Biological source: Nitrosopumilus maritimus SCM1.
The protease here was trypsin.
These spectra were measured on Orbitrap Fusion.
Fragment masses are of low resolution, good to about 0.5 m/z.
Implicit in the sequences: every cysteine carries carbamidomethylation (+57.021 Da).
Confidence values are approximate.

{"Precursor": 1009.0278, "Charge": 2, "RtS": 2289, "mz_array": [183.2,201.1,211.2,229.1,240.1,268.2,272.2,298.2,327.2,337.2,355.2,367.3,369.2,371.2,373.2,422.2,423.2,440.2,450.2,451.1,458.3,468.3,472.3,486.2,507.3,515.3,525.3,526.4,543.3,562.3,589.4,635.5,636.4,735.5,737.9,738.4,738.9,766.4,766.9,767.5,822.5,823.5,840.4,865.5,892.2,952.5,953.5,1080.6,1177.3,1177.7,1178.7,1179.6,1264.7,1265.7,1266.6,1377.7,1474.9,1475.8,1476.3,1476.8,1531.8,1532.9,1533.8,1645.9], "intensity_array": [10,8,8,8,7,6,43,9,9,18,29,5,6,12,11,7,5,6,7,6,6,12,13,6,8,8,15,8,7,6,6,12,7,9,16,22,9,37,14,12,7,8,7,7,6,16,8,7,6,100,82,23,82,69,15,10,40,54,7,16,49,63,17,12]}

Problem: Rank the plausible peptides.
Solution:
#1 EVGSLGPISPQSVMYTVPR	99%

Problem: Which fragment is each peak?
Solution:
201.1  a2
211.2  b2-18
229.1  b2
268.2  b3-18
272.2  y2
355.2  b4-18
371.2  y3
373.2  b4
458.3  a5
468.3  b5-18
472.3  y4
486.2  b5
515.3  a6
525.3  b6-18
543.3  b6
589.4  y10(2+)
635.5  y5
735.5  b8-18
737.9  y13(2+)
766.4  y6
822.5  b9-18
840.4  b9
865.5  y7
952.5  y8
953.5  y8+i
1080.6  y9
1177.7  y10
1178.7  y10+i
1264.7  y11
1265.7  y11+i
1377.7  y12
1474.9  y13
1531.8  y14

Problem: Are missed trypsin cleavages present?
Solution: None were missed.

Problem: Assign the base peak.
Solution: m/z 1177.7 is y10: the last 10 residues (PQSVMYTVPR), charge 1+.

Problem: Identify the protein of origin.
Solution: Large ribosomal subunit protein uL3 (rpl3, A9A5J4), residues 230 to 248.

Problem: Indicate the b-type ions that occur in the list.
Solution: b2, b4, b5, b6 and b9.